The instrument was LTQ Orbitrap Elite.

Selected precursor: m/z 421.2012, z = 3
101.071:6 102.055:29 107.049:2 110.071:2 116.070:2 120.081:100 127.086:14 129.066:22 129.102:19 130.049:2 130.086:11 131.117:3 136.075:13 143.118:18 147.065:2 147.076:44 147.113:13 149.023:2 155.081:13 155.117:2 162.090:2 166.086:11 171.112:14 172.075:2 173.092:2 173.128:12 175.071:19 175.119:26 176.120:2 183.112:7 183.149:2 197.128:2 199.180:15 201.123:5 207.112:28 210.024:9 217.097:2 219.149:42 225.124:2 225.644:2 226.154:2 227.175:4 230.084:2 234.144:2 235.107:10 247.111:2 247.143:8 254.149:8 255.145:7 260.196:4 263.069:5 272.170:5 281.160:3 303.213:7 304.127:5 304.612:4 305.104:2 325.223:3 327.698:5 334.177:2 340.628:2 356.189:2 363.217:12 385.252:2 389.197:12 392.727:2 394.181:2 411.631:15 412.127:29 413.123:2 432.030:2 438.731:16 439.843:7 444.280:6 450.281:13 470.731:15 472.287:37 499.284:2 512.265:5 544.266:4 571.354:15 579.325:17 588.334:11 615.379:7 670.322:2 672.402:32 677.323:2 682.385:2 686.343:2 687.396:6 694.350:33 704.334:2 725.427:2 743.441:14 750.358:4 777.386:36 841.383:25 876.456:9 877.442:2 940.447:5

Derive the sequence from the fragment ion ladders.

Since the precursor at m/z 421.2012 has charge 3+, its neutral mass is 1260.582 Da.

The y series is read from the C-terminus and starts from water plus a proton (19.018):
y1 175.119: +156.101 = R
y2 303.213: +128.094 = K
y3 450.281: +147.068 = F
y4 579.325: +129.044 = E
y5 694.350: +115.025 = D
y6 841.383: +147.033 = M(+15.99)
y7 940.447: +99.064 = V
From: last y ion; to: whole peptide (MH+); difference: 321.14 = a gap of unknown composition

Partial sequence: (321.14 Da)VM[Oxidation]DEFKR.

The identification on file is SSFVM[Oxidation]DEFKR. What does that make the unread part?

SSF accounts for the 321.14 gap (calc. 321.132).
The whole peptide comes to 1260.581 Da, against 1260.582 measured.

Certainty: 0.99
Peak assignments:
* 102.055 = imm. E
* 120.081 = imm. F
* 147.076 = a2
* 175.071 = b2
* 175.119 = y1
* 176.120 = y1 M+1
* 225.644 = y3 2+
* 281.160 = y4-H2O 2+
* 303.213 = y2
* 304.127 = b3-H2O
* 334.177 = internal SFV
* 394.181 = internal FVM[Oxidation]
* 438.731 = y7-CH4SO 2+
* 450.281 = y3
* 470.731 = y7 2+
* 512.265 = y8-CH4SO 2+
* 544.266 = y8 2+
* 579.325 = y4
* 677.323 = y5-NH3
* 694.350 = y5
* 777.386 = y6-CH4SO
* 841.383 = y6
* 876.456 = y7-CH4SO
* 940.447 = y7